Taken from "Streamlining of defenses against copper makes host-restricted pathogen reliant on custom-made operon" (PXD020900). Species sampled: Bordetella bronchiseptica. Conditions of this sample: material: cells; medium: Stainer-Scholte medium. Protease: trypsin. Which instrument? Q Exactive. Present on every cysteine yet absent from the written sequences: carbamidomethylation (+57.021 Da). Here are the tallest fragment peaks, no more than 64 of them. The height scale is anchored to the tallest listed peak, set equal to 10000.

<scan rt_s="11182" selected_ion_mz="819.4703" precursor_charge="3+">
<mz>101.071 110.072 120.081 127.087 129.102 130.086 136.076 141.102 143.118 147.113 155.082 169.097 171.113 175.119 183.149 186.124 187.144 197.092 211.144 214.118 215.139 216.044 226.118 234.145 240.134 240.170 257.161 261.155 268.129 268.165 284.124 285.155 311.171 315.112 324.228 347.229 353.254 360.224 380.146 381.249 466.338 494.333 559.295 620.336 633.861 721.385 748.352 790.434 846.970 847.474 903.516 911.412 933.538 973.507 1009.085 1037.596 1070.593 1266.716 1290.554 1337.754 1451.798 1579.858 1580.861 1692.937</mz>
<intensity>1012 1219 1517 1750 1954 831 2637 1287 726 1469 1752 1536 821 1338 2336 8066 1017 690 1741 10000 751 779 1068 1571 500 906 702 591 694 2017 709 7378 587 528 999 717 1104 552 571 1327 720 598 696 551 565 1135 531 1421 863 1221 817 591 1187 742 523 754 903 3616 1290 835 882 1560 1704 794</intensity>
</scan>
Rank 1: NVAVGPILLGANAPVHIVTSSATVR (0.99)
Molecular formula: C109H186N32O32; Calculated mass: 2455.3911 Da; Error: -0.8 ppm; Explained intensity: 70%; Bonds covered: 13 of 24; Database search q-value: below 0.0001; Protein's organism: Bordetella bronchiseptica; Observed mass: 2455.389 Da
Marked peaks:
ion	m/z
imm H	110.072
int(GP-28)	127.087
int(AP-28)	141.102
int(VA-28)	143.118
int(GP)	155.082
int(AP)	169.097
int(VA)	171.113
y1	175.119
int(PI-28)	183.149
a2	186.124
b2-17	197.092
int(PI)	211.144
b2	214.118
a3	257.161
b3-17	268.129
int(GPI)	268.165
b3	285.155
int(PIL)	324.228
int(GPIL)	381.249
int(PILLG)	494.333
y6	620.336
y12^2+	633.861
y7	721.385
y16^2+	790.434
y17^2+	846.970
y17^2+ iso1	847.474
y18^2+	903.516
y9	933.538
y10	1070.593
y12	1266.716
y13	1337.754
y14	1451.798
y16	1579.858
y16 iso1	1580.861
y17	1692.937